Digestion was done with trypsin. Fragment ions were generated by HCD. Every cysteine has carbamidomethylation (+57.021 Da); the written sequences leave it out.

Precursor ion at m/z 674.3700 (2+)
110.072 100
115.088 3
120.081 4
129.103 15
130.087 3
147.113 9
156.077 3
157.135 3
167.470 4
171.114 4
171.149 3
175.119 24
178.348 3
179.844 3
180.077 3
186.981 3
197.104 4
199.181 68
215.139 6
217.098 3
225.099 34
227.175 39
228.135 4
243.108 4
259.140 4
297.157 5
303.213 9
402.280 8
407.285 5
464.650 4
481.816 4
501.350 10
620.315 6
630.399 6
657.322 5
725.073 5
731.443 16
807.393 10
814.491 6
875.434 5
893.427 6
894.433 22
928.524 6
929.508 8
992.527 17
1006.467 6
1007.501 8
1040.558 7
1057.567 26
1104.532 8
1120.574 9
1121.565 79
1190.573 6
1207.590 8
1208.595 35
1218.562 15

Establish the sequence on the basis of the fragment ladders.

The 2+ precursor ion, m/z 674.3700, has neutral mass 1346.725 Da.

y series, C-terminal end first, starting from the mass of water plus a proton (19.018):
y1 147.113: +128.095 = K
y2 303.213: +156.100 = R
y3 402.280: +99.067 = V
y4 501.350: +99.070 = V
y5 630.399: +129.049 = E
y6 731.443: +101.044 = T
y8 992.527: +261.084 = possibly C(+57.02) + T, or M(+15.99) + N (order not shown)
y9 1121.565: +129.038 = E
Mass difference, last y ion to MH+: 226.17 = a mass that would fit L/I + L/I

Together the steps give {226.17}E{261.084}TEVVRK, with each open stretch written as its mass.

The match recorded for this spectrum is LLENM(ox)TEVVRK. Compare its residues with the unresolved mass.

LL accounts for the 226.17 gap (calc. 226.168).
NM(ox) accounts for the 261.084 gap (calc. 261.078).
Total: 1346.723 Da calculated, 1346.725 Da from the precursor.

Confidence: 0.99
Annotation: 1121.565 (y9), 199.181 (a2), 227.175 (b2), 1057.567 (y9-64), 992.527 (y8), 731.443 (y6), 129.103 (y1-18), 501.350 (y4), 147.113 (y1), 303.213 (y2), 402.280 (y3), 1104.532 (y9-17), 630.399 (y5), 928.524 (y8-64), 130.087 (y1-17)